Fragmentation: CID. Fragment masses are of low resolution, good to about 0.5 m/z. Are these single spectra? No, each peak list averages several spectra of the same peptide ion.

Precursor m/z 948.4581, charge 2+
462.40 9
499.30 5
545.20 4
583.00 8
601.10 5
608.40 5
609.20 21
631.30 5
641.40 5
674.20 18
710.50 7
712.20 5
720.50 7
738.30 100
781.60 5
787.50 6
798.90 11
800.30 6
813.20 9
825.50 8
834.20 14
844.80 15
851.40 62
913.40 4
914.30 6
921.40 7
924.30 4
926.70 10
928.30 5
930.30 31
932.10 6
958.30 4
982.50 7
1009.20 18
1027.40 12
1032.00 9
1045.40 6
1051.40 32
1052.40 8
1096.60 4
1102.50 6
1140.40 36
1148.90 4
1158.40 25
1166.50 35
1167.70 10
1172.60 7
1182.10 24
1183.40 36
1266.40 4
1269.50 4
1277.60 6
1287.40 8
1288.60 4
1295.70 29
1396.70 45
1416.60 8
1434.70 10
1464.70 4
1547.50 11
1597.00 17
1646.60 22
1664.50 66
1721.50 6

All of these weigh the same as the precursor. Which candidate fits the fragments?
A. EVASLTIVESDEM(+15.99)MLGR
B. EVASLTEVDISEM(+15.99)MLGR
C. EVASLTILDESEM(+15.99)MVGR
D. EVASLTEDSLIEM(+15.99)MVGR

D fits best. Matches (b and y ions) = 10 for A, 9 for B, 16 for C and 19 for D.

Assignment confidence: 98%
Ion assignments:
462.40: y4+
601.10: b6+
609.20: y5+
712.20: b7-H2O+
738.30: y6+
798.90: y14++
834.20: y15++ or y7-NH3+
851.40: y7+
914.30: b9-H2O+
1027.40: b10-H2O+
1045.40: b10+
1051.40: y9+
1052.40: y9+ M+1
1158.40: b11+
1166.50: y10+
1167.70: y10+ M+1
1269.50: b12-H2O+
1277.60: y11-H2O+
1287.40: b12+
1288.60: b12+ M+1
1295.70: y11+
1396.70: y12+
1416.60: b13-H2O+
1434.70: b13+
1547.50: b14-H2O+
1597.00: y14+
1646.60: b15-H2O+
1664.50: b15+